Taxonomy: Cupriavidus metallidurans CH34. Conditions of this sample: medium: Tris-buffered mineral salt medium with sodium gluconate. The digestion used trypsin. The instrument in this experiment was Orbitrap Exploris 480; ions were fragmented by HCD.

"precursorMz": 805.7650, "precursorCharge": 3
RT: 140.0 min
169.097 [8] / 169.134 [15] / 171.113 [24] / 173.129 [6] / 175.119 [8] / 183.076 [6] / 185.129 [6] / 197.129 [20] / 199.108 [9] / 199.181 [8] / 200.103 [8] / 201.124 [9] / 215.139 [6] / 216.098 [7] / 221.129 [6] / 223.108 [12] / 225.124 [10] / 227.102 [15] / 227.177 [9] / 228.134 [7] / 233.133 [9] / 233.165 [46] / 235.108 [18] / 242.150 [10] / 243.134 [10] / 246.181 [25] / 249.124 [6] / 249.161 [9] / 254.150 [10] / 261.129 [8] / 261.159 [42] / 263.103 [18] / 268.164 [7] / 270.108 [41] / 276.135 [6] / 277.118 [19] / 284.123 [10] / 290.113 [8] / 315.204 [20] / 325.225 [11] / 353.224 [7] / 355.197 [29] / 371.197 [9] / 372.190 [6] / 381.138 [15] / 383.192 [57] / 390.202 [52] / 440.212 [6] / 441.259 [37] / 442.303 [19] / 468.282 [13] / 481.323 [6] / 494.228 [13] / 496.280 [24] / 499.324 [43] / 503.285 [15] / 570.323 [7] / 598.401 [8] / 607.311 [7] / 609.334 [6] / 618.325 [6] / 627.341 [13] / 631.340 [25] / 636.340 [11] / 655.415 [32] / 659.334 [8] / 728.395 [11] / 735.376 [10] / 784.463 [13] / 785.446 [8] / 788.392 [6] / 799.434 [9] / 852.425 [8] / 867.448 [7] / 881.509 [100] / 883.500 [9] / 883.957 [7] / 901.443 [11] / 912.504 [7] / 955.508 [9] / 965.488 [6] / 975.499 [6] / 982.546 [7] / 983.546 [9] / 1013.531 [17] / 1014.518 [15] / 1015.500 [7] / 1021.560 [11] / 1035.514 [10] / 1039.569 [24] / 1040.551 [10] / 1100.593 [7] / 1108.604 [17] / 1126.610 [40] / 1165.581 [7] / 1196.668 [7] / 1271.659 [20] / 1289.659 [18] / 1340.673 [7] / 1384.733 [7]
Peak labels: 169.134: internal-PV-CO, 171.113: internal-TP-CO, 173.129: y3++, 197.129: internal-PV, 199.108: internal-TP, 199.181: internal-LI-CO, 215.139: internal-EL-CO, 225.124: internal-EL-H2O, 227.102: internal-PE, 227.177: internal-LI, 233.165: a2, 242.150: internal-LQ, 243.134: internal-EL, 246.181: y2, 249.124: internal-FE-CO, 254.150: internal-VGP, 261.159: b2, 270.108: internal-PGD, 277.118: internal-FE, 284.123: internal-PEG, 372.190: b3-H2O, 383.192: internal-PGDL, 390.202: b3, 440.212: internal-PEGVG, 441.259: y9++, 442.303: y4, 496.280: internal-PGDLI, 499.324: y5, 503.285: b4, 598.401: y6, 631.340: b5, 636.340: y13-H2O++, 655.415: y7, 728.395: b6, 784.463: y8, 881.509: y9, 883.957: y18-H2O++, 982.546: y10, 983.546: y10 iso1, 1013.531: b9, 1021.560: y11-H2O, 1039.569: y11, 1108.604: b10-H2O, 1126.610: b10, 1271.659: b11-H2O, 1289.659: b11, 1384.733: y14-H2O
Matches:
1) LFELQPGDLIYSGTPEGVGPVVK (prob. 99%)
Mods: none
Formula: C112H175N25O34
Theoretical neutral mass: 2414.2733 Da
Error: -0.1 ppm
Cleavages seen: 18 of 22
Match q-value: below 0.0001
Protein match: Probable 2-keto-4-pentenoate hydratase / 2-oxohepta-3-ene-1,7-dioic acid hydratase (Catechol pathway) oxidoreductase protein (Rmet_0279, Q1LRR1)
Location: 225-247
Taxon: Cupriavidus metallidurans
Measured neutral mass: 2414.273 Da